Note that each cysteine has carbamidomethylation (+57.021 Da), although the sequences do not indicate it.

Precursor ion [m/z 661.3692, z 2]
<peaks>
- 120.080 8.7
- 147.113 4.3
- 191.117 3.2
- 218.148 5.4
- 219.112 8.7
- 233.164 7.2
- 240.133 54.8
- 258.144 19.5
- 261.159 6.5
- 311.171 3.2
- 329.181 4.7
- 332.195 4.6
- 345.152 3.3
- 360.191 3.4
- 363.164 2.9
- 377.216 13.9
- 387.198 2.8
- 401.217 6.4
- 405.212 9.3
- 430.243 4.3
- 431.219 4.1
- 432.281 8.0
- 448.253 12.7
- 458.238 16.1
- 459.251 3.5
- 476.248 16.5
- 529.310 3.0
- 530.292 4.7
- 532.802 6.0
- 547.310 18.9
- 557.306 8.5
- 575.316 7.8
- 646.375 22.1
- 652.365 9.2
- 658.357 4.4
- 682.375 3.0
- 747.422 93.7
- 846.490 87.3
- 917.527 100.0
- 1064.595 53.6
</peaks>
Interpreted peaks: {"y1 +K": 147.113, "y2 +A": 218.148, "y4 +TL": 432.281, "y5 +D": 547.310, "y6 +V": 646.375, "y7 +T": 747.422, "y8 +V": 846.490, "y9 +A": 917.527, "y10 +F": 1064.595, "y10 2+": 532.802, "b3 +GSL": 258.144, "b4 +F": 405.212, "b5 +A": 476.248, "b6 +V": 575.316, "b3-H2O": 240.133, "b4-H2O": 387.198, "b5-H2O": 458.238, "b6-H2O": 557.306, "b7-H2O": 658.357, "a4": 377.216, "a5": 448.253, "prec-H2O 2+": 652.365, "int FA-CO": 191.117, "int FA": 219.112, "int LF-CO": 233.164, "int LF": 261.159, "int LFA": 332.195, "F immonium": 120.080}
ID: GSLFAVTVDTLAK
ID confidence: 0.99
Could also be: none close
Mods: none; Formula: C60H100N14O19; Intensity explained: 93%; Bond coverage: 9 of 12; Measured neutral mass: 1320.724 Da; Stretches of unproven order: G1-L3, T10-L11

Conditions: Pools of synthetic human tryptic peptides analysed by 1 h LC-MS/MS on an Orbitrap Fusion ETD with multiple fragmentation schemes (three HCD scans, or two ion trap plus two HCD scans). Recorded for this sample: run type: standard. Ion dissociation was performed by HCD. Sample: chemically synthesised peptides.